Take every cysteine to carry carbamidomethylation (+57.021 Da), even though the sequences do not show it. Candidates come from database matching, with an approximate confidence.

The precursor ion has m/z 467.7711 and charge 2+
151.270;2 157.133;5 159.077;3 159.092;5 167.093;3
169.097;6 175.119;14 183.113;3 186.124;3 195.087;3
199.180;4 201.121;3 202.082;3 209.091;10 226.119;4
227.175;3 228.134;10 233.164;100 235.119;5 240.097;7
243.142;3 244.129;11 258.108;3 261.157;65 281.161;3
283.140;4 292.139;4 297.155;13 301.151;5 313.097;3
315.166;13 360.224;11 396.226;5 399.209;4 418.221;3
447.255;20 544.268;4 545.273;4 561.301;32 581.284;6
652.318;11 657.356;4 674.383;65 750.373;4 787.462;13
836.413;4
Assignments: a2 = 233.164, b6 = 674.383, b2 = 261.157, y5 = 561.301, y4 = 447.255, internal LNS-H2O = 297.155, y7 = 787.462, internal LNS = 315.166, y2-NH3 = 244.129, y3 = 360.224, internal LN = 228.134, internal NSV = 301.151, internal LL-CO = 199.180, internal NSV-H2O = 283.140, y5-NH3 = 544.268, b6-NH3 = 657.356, internal NS = 202.082, internal LL = 227.175, y2-H2O = 243.142
Plausible peptides:
- FLLNSVNK (confident, 99%)
Modified residues: none
Molecular formula: C43H71N11O12
Calculated mass: 933.5284 Da
Mass error: -0.8 ppm
Explained intensity: 74%
Bond coverage: 6 of 7
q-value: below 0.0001
Species: Pseudomonas aeruginosa

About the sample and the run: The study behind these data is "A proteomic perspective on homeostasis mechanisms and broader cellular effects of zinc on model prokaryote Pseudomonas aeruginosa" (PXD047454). The biological material was derived from Pseudomonas aeruginosa PAO1. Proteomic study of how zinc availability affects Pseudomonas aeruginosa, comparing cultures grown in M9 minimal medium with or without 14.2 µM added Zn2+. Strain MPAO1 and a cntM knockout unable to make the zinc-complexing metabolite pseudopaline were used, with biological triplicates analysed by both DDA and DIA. Sample details: material: cells; medium: M9 minimal medium; time: 16 h (mid-log phase). The enzyme used for digestion was trypsin. Recorded on Q Exactive.